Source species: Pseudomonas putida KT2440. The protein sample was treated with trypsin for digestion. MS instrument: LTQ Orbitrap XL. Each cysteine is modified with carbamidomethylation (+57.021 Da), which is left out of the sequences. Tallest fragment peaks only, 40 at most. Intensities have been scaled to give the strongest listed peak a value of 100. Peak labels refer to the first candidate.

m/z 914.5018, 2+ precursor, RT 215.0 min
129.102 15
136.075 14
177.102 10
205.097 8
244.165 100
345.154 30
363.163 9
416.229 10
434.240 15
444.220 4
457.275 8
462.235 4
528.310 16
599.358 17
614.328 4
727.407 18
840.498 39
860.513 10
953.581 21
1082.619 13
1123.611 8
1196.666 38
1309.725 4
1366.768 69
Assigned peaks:
* 244.165 = y2
* 457.275 = y4
* 528.310 = y5
* 599.358 = y6
* 727.407 = y7
* 840.498 = y8
* 953.581 = y9
* 1082.619 = y10
* 1196.666 = y11
* 1309.725 = y12
* 1366.768 = y13
* 205.097 = b2
* 363.163 = b4
* 462.235 = b5
* 129.102 = y1-H2O
* 345.154 = b4-H2O
* 444.220 = b5-H2O
* 614.328 = b7-H2O
* 177.102 = a2
* 434.240 = a5
Possible sequences:
#1 GFTGVGLNEILQAANVPK (99%)
Modifications: none
Precursor mass error: -0.0 ppm
Bonds covered: 13 of 17
Protein match: Transcriptional regulator, TetR family (PP_2475, Q88K18)
Protein positions: 24-41
Species: Pseudomonas putida
Order not fixed by the main ion series: G1-F2, T3-G4, N15-V16, P17-K18